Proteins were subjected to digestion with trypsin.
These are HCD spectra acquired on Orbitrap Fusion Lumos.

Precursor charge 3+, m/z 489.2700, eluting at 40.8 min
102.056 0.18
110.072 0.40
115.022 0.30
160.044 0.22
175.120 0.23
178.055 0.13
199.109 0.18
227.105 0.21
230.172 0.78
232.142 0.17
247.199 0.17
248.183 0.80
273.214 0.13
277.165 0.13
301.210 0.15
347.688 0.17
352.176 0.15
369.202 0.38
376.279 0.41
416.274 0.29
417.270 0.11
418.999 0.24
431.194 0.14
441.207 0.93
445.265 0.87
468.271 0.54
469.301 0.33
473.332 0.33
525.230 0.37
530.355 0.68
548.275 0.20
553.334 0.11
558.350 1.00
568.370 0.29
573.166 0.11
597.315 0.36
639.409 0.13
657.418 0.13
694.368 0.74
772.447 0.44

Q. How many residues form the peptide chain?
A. 12 residues in total.

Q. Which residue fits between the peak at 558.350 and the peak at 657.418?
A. The step is 99.068; valine (V) has residue mass 99.068 and matches it.

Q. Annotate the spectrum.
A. immonium E (102.06), immonium H (110.07), y1 (175.12), int(PE-CO) (199.11), int(PE) (227.11), tag ion (230.17), y2 (232.14), y6^2+ (347.69), y3-NH3 (352.18), y3 (369.20), a3 (417.27), b3 (445.27), y4 (468.27), a4 (530.36), b4 (558.35), y5 (597.32), b5-H2O (639.41), b5 (657.42), y6 (694.37), b6 (772.45)

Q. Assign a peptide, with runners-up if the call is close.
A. [+229.1629]-TGGLVDPEVHGR
How sure: very high
Other candidates: nothing close

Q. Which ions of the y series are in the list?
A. y1, y2, y3, y4, y5 and y6.

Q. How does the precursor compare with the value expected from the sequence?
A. The expected m/z is 489.2702, making the error -0.4 ppm.

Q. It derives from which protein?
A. Desmoplakin (DSP, P15924, Homo sapiens), residues 2733 to 2744; it is shared, with other genes numbering 1.